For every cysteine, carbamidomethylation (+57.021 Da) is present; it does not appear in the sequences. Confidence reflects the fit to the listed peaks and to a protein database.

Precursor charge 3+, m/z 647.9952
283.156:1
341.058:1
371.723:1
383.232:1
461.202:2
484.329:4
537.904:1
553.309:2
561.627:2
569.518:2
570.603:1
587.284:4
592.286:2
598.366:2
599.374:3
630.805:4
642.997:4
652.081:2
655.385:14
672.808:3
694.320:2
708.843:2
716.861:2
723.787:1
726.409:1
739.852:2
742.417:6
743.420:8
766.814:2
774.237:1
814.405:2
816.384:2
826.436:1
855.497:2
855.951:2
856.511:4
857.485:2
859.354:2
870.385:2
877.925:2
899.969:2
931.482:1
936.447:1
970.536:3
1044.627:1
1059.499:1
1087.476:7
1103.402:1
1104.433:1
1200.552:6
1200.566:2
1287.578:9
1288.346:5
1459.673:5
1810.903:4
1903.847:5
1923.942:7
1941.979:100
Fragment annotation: 484.33 (y4), 598.37 (y5), 655.39 (y6), 742.42 (y7), 855.50 (y8), 970.54 (y9), 859.35 (b7), 1087.48 (b9), 1200.55 (b10), 1287.58 (b11), 672.81 (b12++), 826.44 (y14-NH3++), 694.32 (b6-H2O)
Proposed peptides:
#1 GSESHK[+86.0368]M[+15.9949]IDLSGNPVLR | 35%

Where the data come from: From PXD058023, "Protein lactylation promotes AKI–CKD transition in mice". This sample is of Mus musculus origin. Conditions of this sample: material: kidney. Protease used: trypsin. Spectra from timsTOF Pro. Charge deconvolution was applied to those fragments whose charge was readable.